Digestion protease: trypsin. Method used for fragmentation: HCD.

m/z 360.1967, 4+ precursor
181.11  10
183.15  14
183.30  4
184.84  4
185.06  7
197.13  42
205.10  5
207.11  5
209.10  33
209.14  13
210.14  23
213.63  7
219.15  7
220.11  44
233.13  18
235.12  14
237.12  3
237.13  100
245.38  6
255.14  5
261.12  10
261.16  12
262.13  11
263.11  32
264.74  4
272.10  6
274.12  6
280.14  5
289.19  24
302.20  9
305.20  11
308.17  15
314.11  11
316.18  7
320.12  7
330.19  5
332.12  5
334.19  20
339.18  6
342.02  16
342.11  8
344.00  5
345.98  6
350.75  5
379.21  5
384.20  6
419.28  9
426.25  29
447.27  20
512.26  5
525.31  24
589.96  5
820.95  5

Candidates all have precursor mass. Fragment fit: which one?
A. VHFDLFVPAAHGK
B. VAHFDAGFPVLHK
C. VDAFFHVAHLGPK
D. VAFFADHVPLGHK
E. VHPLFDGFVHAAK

(E)

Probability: 99%
Explained peaks: y3+ at 289.19 | y4+ at 426.25 | y4++ at 213.63 | y5+ at 525.31 | b2+ at 237.13 | b3+ at 334.19 | b4+ at 447.27 | b3-H2O+ at 316.18 | a2+ at 209.14 | a4+ at 419.28 | int(HAA) at 280.14 | int(VHA) at 308.17 | int(FDG) at 320.12 | int(VHAA) at 379.21 | int(FVH) at 384.20